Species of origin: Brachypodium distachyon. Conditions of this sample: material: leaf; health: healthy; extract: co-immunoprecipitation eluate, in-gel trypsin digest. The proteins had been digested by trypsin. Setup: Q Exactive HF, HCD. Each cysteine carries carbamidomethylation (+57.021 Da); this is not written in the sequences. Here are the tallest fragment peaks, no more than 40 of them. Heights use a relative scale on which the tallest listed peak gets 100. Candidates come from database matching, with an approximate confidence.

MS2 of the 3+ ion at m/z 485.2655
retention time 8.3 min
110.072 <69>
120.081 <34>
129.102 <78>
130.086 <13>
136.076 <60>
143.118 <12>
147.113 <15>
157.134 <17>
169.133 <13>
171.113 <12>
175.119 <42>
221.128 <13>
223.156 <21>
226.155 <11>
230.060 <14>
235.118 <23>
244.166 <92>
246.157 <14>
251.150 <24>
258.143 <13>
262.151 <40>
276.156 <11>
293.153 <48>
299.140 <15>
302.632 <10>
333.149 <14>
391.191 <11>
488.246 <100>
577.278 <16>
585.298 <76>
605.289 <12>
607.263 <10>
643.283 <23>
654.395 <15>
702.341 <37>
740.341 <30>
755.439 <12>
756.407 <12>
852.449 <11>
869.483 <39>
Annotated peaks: 175.119 (y1 +R); 262.151 (y2 +S); 391.191 (y3 +E); 488.246 (y4 +P); 585.298 (y5 +P); 293.153 (y5++); 171.113 (b2 +LG); 654.395 (b6); 755.439 (b7 +T); 869.483 (b8 +N); 852.449 (b8-NH3); 143.118 (a2)
Rank 1: LGVRVETNPPESR (very strong)
Modified residues: none
Formula: C61H104N20O21
Precursor error: +4.2 ppm
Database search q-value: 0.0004
Source protein: (S)-ureidoglycine aminohydrolase cupin domain-containing protein (LOC100825165, I1IY41)
Protein positions: 45-57
Taxon: Brachypodium distachyon
Order not fixed by the main ion series: L1-G2, V3-E6